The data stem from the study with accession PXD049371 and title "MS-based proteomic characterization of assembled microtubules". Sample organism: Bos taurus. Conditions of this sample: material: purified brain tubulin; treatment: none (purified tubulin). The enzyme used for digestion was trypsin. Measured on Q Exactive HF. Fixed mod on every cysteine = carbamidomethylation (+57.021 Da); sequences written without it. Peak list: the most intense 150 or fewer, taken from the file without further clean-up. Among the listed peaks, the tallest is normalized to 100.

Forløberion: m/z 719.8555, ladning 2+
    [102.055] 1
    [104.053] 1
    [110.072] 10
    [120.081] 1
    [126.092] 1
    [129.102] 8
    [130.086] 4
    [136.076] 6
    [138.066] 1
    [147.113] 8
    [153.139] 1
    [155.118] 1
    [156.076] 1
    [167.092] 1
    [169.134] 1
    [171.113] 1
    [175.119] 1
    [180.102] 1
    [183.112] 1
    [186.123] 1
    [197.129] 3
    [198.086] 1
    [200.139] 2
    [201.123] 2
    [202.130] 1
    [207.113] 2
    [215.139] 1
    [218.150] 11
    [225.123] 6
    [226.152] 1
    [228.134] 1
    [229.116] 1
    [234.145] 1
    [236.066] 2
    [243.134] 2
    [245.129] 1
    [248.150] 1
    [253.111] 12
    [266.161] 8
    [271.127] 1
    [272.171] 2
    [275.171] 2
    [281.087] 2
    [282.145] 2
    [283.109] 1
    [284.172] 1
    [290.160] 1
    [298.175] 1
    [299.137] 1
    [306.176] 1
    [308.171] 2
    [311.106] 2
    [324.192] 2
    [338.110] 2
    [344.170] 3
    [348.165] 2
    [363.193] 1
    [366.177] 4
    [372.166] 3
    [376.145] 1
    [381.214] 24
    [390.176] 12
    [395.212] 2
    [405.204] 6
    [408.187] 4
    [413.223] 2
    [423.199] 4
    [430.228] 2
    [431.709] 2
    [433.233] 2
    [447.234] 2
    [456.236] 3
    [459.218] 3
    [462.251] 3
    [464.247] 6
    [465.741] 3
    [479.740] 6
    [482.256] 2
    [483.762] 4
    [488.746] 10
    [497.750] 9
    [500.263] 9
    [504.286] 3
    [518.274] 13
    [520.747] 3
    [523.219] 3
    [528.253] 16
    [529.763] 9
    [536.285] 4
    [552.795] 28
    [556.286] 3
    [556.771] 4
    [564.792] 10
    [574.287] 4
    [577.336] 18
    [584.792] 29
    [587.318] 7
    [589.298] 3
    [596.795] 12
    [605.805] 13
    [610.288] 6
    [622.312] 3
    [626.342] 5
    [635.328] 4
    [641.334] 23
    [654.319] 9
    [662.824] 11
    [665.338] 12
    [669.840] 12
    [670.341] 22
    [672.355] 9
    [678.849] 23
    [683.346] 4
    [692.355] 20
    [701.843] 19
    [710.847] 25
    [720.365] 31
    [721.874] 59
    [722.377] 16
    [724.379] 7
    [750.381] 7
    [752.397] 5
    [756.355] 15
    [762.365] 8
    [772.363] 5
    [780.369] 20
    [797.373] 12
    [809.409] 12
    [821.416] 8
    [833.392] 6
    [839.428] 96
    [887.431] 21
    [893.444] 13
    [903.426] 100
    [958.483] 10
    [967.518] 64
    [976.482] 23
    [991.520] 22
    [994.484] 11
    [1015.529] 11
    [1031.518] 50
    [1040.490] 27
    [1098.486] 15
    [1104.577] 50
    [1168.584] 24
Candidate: (ac)-LDHKFDLM(ox)YAK [50%]
Assigned peaks:
147.113,y1
218.150,y2
381.214,y3
528.253,y4
641.334,y5
756.355,y6
903.426,y7
1031.518,y8
1168.584,y9
584.792,y9++
271.127,b2
408.187,b3
536.285,b4
683.346,b5
456.236,b7++
129.102,y1-H2O
130.086,y1-NH3
200.139,y2-H2O
201.123,y2-NH3
464.247,y4-CH4SO
577.336,y5-CH4SO
839.428,y7-CH4SO
967.518,y8-CH4SO
1104.577,y9-CH4SO
552.795,y9-CH4SO++
390.176,b3-H2O
518.274,b4-H2O
665.338,b5-H2O
780.369,b6-H2O
893.444,b7-H2O
447.234,b7-H2O++
1040.490,b8-H2O
520.747,b8-H2O++
243.134,a2
710.847,parent-H2O++
523.219,int. FDLM(ox)
104.053,immonium M
110.072,immonium H
120.081,immonium F
136.076,immonium Y